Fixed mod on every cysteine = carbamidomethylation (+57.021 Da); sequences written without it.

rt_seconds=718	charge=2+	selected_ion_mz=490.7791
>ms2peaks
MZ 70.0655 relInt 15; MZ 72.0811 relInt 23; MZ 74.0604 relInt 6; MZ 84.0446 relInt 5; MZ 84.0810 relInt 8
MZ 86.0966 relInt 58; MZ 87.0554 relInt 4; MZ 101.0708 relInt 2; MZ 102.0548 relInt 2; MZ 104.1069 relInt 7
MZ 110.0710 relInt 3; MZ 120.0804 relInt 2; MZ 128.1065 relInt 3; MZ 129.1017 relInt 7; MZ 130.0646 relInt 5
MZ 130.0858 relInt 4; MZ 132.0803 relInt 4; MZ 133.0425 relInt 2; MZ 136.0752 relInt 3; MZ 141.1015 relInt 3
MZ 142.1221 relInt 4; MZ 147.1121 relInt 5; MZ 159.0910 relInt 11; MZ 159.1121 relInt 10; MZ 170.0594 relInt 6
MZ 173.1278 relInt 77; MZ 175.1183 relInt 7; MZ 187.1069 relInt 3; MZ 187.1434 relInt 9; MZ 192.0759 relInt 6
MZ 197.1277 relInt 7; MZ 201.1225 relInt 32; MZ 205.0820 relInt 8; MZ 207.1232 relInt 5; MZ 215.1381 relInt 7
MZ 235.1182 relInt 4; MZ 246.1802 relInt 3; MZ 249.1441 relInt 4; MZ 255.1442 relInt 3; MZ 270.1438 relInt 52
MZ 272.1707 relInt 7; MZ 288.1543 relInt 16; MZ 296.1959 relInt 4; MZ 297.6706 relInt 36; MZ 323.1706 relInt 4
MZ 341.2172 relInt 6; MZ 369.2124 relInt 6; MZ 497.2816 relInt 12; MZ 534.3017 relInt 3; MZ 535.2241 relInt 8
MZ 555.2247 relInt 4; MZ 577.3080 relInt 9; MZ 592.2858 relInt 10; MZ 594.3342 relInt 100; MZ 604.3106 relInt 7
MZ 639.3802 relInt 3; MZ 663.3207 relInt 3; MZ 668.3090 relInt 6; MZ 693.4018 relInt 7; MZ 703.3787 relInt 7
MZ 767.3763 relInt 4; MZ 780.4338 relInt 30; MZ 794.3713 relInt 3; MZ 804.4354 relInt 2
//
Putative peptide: SLSVPPQPR
How sure: high
Also possible: none
Modifications: none
Chemical formula: C43H73N13O13
Calculated monoisotopic mass: 979.5451 Da
Backbone bonds with an ion: 6 of 8
From protein: Unconventional myosin-XVIIIa (Myo18a, A0A4Y5WWJ7)
Location: 2188-2196
Species: Mus musculus
Observed mass: 979.544 Da
Stretches of unproven order: S1-L2, P6-Q7
Peak annotations: 594.3342: y5+, 173.1278: a2+, 86.0966: immonium L/I, 270.1438: b3-H2O+, 297.6706: y5++, 201.1225: b2+, 780.4338: y7+, 72.0811: immonium V, 288.1543: b3+, 70.0655: immonium P, 497.2816: y4+, 159.1121: int. SV-CO, 577.3080: y5-NH3+, 175.1183: y1+, 693.4018: y6+, 197.1277: int. VP, 272.1707: y2+, 369.2124: b4-H2O+, 84.0446: immonium Q-NH3, 323.1706: int. PPQ, 249.1441: y4++, 255.1442: y2-NH3+, 187.1069: int. SV, 101.0708: immonium Q

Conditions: The sample analysed here came from Mus musculus. Experimental condition: genotype: wild type; treatment: anti-MCCA antibody pull-down. The protease used was trypsin. Fragment spectra were generated by HCD and measured on Q Exactive.